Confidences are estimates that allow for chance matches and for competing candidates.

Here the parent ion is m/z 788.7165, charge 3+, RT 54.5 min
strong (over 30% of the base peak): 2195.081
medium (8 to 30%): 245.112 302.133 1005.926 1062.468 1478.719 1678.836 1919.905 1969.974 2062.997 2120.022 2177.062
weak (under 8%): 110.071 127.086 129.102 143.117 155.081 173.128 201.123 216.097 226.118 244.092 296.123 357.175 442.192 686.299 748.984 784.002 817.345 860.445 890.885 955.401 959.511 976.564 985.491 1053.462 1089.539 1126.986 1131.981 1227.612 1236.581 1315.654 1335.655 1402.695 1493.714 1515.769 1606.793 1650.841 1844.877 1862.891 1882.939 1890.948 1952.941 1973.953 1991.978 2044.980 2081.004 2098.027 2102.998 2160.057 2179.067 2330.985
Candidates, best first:
* TVPRKSDLFQDDLYPDTAGPE, probability 90%
Mods: none
Formula: C104H158N26O37
Precursor error: -0.2 ppm
Matched intensity: 26%
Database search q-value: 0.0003
Organism: Bos taurus
Precursor neutral mass: 2363.128 Da
Order not shown by the fragments: T1-V2, P3-D12, P15-T17, P20-E21
Peak labels: 245.112 (y2), 302.133 (y3), 686.299 (y7), 201.123 (b2), 1402.695 (b12), 1515.769 (b13), 1678.836 (b14), 1991.978 (b17), 2062.997 (b18), 2120.022 (b19), 1973.953 (b17-H2O), 2044.980 (b18-H2O), 2102.998 (b19-NH3), 173.128 (a2), 1650.841 (a14), 226.118 (int AGP), 442.192 (int PDTAG)

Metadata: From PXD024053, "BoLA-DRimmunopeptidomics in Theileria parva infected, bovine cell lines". The specimen is from Bos taurus. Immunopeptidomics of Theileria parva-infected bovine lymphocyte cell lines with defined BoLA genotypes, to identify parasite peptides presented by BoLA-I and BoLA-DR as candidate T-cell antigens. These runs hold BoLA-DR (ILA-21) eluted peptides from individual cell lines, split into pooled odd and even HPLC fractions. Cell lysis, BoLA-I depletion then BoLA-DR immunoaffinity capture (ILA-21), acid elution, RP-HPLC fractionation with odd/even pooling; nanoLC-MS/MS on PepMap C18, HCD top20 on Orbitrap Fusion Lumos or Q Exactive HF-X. Digestion enzyme: none used.